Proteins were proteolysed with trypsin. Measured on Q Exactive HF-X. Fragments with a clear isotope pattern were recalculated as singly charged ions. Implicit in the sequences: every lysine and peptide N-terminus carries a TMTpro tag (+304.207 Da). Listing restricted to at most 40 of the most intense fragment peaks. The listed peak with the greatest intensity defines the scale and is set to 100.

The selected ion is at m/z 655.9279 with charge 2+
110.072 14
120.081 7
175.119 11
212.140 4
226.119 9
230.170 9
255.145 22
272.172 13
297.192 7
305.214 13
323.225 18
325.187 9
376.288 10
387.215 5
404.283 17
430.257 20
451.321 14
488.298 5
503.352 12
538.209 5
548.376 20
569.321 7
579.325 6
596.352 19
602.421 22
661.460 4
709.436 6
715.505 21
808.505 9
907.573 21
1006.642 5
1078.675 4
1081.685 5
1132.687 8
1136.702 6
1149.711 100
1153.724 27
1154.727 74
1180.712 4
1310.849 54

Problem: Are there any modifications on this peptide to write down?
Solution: No modifications to list.

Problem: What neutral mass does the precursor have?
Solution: That works out to 1309.841 Da: (m/z − 1.00728) × 2.

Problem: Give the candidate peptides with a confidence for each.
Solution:
#1 VVVIPAGVPR (99%)

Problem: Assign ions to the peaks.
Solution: 1310.849: p; 255.145: y2-17; 602.421: b3; 715.505: b4; 907.573: y9; 596.352: y6; 404.283: b1; 305.214: tag ion; 272.172: y2; 503.352: b2; 175.119: y1; 376.288: a1; 808.505: y8; 226.119: int(PAG); 325.187: int(PAGV); 579.325: y6-17; 709.436: y7

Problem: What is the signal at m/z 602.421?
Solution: At m/z 602.421: b3, corresponding to the first 3 residues (VVV), charge 1+.